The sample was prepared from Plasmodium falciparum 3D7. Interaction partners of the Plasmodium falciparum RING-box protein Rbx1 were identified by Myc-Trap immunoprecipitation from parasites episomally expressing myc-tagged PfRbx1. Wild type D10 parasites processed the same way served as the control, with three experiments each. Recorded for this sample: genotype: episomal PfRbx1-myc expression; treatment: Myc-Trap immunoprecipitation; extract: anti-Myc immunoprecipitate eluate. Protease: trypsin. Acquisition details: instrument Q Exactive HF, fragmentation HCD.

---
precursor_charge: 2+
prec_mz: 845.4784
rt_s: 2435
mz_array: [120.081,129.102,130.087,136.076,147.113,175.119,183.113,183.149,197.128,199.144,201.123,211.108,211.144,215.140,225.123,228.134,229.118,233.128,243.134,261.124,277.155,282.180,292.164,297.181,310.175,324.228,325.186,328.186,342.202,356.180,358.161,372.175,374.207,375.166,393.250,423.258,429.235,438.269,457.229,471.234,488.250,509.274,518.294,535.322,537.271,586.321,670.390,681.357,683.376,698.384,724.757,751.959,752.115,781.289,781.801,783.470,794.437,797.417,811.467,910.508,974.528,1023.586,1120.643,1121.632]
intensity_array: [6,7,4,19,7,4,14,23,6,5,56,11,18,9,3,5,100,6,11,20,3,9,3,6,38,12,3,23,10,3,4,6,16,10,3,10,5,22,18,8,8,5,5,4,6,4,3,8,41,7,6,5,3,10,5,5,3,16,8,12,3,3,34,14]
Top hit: EVVELPILNPYLYK [0.99]
Monoisotopic mass: 1688.9389 Da
Mass error: +2.0 ppm
Bonds covered: 12 of 13
Measured neutral mass: 1688.942 Da
Ions assigned:
147.113	y1
310.175	y2
423.258	y3
586.321	y4
683.376	y5
797.417	y6
910.508	y7
1023.586	y8
1120.643	y9
229.118	b2
328.186	b3
457.229	b4
129.102	y1-H2O
130.087	y1-NH3
292.164	y2-H2O
211.108	b2-H2O
201.123	a2
429.235	a4
183.149	internal-LP-CO
199.144	internal-VV
211.144	internal-LP
215.140	internal-EL-CO
225.123	internal-EL-H2O
228.134	internal-LN
233.128	internal-PY-CO
243.134	internal-EL
261.124	internal-PY
277.155	internal-YL
324.228	internal-LPI
325.186	internal-LNP
342.202	internal-VEL
374.207	internal-PYL
375.166	internal-NPY
438.269	internal-PILN
488.250	internal-LNPY
535.322	internal-PILNP
537.271	internal-PYLY
698.384	internal-PILNPY
136.076	Imm-Y